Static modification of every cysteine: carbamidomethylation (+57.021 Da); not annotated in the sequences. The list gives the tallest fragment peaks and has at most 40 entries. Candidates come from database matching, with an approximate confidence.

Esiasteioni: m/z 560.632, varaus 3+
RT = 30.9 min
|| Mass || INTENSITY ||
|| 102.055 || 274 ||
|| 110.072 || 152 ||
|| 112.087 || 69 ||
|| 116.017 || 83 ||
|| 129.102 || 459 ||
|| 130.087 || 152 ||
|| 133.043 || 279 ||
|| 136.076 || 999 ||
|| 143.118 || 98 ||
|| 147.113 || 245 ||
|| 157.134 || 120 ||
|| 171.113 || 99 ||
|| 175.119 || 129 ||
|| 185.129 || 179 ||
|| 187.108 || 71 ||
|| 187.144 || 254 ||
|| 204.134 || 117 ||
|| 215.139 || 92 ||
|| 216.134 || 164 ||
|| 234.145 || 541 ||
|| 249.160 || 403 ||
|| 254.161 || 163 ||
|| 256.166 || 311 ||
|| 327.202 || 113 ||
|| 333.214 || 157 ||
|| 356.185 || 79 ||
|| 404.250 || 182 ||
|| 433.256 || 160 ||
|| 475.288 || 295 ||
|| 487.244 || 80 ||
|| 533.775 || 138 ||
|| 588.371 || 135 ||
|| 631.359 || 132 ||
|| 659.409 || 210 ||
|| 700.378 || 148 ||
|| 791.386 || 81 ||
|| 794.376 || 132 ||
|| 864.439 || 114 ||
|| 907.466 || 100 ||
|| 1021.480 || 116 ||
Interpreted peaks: 147.113 = y1 +K | 234.145 = y2 +S | 333.214 = y3 +V | 404.250 = y4 +A | 475.288 = y5 +A | 588.371 = y6 +L | 659.409 = y7 +A | 433.256 = b3 +YIR | 631.359 = b5 +PT | 791.386 = b6 +C | 1021.480 = b8 +TE | 129.102 = y1-H2O | 130.087 = y1-NH3 | 216.134 = y2-H2O | 249.160 = a2 | 143.118 = int. AV-CO | 157.134 = int. AL-CO | 171.113 = int. AV | 185.129 = int. AL | 187.108 = int. VS | 254.161 = int. RP | 256.166 = int. ALA | 327.202 = int. ALAA | 102.055 = immonium E | 112.087 = immonium R-NH3 | 133.043 = immonium C(cam) | 136.076 = immonium Y
Proposed sequence: YIRPTCTEALAAVSK
Match confidence: 99%
Formula: C73H122N20O23S; Intensity explained: 79%; Bonds covered: 10 of 14; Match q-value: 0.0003; Stretches of unproven order: Y1-R3, P4-T5, T7-E8

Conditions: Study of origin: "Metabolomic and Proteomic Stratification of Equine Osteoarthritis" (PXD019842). Source species: Equus caballus. Recorded for this sample: material: synovial fluid; extract: native (no depletion). Digestion of the proteins employed trypsin. The instrument was Q Exactive.